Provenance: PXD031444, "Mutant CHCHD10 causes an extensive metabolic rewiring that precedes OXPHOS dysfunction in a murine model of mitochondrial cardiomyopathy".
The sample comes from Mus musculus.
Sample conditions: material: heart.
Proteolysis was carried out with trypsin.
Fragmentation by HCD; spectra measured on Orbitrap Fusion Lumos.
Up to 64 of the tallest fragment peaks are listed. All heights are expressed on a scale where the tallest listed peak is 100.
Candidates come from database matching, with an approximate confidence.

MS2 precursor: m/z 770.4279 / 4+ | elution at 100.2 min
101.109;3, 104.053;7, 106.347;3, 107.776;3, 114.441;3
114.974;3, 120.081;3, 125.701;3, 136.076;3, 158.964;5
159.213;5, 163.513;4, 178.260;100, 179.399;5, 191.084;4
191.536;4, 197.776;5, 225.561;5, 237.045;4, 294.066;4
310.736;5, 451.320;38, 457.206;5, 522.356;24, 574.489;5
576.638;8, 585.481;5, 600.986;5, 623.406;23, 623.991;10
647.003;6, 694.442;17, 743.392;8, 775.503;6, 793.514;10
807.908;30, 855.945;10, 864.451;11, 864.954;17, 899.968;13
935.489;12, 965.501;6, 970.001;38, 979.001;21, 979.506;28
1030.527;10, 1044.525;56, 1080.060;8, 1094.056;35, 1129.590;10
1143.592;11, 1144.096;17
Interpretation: RITQETIRQETEEIAASMVVVATAK[TMTpro]
Confidence: 99%
Other possibilities: none found
Elemental formula: C125[13C]7H229N35[15N]2O44S
Calculated monoisotopic mass: 3077.6715 Da
Intensity explained: 66%
Protein match: Titin (Ttn, A2ASS6)
Protein positions: 550-574
Protein's organism: Mus musculus
Observed mass: 3077.682 Da
Identified fragments: immonium M (104.053), y1 (451.320), y2 (522.356), b14+++ (576.638), y3 (623.406), b16+++ (623.991), y4 (694.442), b12++ (743.392), y5-H2O (775.503), y5 (793.514), b13++ (807.908), b14-NH3++ (855.945), b14++ (864.451), b14++ iso1 (864.954), b15++ (899.968), b16++ (935.489), b17-H2O++ (970.001), b17++ (979.001), b17++ iso1 (979.506), b18++ (1044.525), b19++ (1094.056), b20++ (1143.592), b20++ iso1 (1144.096)